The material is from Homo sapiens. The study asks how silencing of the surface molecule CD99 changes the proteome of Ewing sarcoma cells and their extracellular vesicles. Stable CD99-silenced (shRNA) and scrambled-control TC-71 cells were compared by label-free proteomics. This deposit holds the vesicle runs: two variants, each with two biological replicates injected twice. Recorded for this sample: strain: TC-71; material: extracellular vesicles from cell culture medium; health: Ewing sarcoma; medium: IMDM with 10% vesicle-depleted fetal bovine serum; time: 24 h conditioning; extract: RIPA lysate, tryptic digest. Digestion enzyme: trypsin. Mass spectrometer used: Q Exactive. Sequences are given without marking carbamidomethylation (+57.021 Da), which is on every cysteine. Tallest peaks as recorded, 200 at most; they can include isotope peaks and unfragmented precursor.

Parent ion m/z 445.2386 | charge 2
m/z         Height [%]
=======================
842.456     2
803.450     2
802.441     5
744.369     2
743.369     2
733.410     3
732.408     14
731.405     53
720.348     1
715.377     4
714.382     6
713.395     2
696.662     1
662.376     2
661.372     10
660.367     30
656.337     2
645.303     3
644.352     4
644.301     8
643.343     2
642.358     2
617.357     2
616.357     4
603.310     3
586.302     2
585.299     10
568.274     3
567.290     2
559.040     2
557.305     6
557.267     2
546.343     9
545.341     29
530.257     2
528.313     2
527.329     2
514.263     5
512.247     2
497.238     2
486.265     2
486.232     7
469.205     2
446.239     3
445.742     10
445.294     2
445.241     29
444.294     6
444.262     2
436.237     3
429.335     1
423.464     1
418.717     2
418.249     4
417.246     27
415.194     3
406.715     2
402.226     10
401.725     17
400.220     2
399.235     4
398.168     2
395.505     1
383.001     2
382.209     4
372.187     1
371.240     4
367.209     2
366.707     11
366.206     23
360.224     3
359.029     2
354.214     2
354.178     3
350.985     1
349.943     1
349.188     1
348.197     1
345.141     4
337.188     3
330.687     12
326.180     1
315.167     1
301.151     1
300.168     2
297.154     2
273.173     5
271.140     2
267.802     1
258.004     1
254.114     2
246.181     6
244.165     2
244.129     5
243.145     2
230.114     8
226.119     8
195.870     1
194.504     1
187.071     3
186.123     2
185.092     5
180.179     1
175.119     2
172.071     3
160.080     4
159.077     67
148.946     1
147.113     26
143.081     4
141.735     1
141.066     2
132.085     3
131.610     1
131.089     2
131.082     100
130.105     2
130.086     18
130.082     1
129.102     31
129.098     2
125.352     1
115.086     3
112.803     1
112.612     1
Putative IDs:
1. SAADKGNVK: very strong, 99%
Mods: none | Formula: C36H64N12O14 | Error: -4.3 ppm | Share of listed intensity explained: 82% | Backbone bonds with an ion: 8 of 8 | Protein's organism: Bos taurus | Specificity: one end was not made by the enzyme | Order not fixed by the main ion series: none
Marked peaks: 115.086 is int. AA-CO, 129.102 is y1-H2O, 130.086 is y1-NH3, 130.105 is y1-H2O 13C, 131.082 is a2, 131.089 is y1-NH3 13C, 132.085 is a2 13C, 141.066 is b2-H2O, 143.081 is int. AA, 147.113 is y1, 159.077 is b2, 160.080 is b2 13C, 172.071 is int. GN, 186.123 is int. KG, 187.071 is int. AD, 230.114 is b3, 244.129 is int. DK, 246.181 is y2, 271.140 is int. GNV, 273.173 is y5++, 300.168 is int. KGN, 301.151 is int. DKG, 315.167 is int. ADK, 330.687 is y6++, 345.141 is b4, 360.224 is y3, 366.206 is y7++, 366.707 is y7++ 13C, 367.209 is y7++ 13C2, 372.187 is b8++, 399.235 is y4-H2O, 400.220 is y4-NH3, 401.725 is y8++, 402.226 is y8++ 13C, 415.194 is int. DKGN, 417.246 is y4, 418.249 is y4 13C, 436.237 is parent-H2O++, 445.241 is parent++, 445.742 is parent++ 13C, 446.239 is parent++ 13C2, 512.247 is b6-H2O, 528.313 is y5-NH3, 530.257 is b6, 545.341 is y5, 546.343 is y5 13C, 642.358 is y6-H2O, 643.343 is y6-NH3, 644.301 is b7, 645.303 is b7 13C, 660.367 is y6, 661.372 is y6 13C, 662.376 is y6 13C2, 713.395 is y7-H2O, 714.382 is y7-NH3, 715.377 is a8, 731.405 is y7, 732.408 is y7 13C, 733.410 is y7 13C2, 743.369 is b8, 744.369 is b8 13C, 802.441 is y8, 803.450 is y8 13C